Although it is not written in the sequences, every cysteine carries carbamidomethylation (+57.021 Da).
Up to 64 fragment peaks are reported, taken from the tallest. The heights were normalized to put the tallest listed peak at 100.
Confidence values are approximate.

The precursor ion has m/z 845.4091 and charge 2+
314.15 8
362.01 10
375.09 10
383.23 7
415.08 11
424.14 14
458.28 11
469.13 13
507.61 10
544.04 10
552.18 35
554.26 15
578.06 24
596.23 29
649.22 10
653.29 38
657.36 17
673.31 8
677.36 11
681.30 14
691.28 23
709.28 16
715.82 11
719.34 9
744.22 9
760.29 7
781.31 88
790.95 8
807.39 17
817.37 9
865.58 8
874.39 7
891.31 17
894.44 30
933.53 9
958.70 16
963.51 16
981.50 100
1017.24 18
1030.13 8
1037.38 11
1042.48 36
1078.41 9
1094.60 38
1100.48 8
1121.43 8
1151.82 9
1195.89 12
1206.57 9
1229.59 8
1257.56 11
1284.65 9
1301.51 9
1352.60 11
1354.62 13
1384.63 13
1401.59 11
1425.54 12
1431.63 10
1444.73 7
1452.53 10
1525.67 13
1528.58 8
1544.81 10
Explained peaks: 981.50 y8, 781.31 y6, 653.29 y5, 1094.60 y9, 552.18 y4, 894.44 y7, 596.23 b5, 691.28 b6-H2O, 891.31 b8-H2O, 709.28 b6, 963.51 y8-H2O, 681.30 a6, 415.08 b4-H2O, 1257.56 y10, 1037.38 b9, 1301.51 b11, 1121.43 b10-NH3
Suggested sequence: SESEYISLQTYVDR
How sure: 99%
Other contenders: n/a
Mods: none
Formula: C73H112N18O28
Precursor error: +8.5 ppm
Bond coverage: 8 of 13
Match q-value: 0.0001

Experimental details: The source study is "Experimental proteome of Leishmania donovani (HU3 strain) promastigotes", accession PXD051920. Sample: Leishmania donovani. Recorded for this sample: strain: HU3; material: promastigote cells; time: mid-logarithmic growth phase; medium: RPMI with 10% fetal bovine serum and hemin. Peptides were produced with trypsin as the protease. The mass spectrometer used for acquisition was LTQ Orbitrap Velos. Fragment tolerance: 0.5 m/z.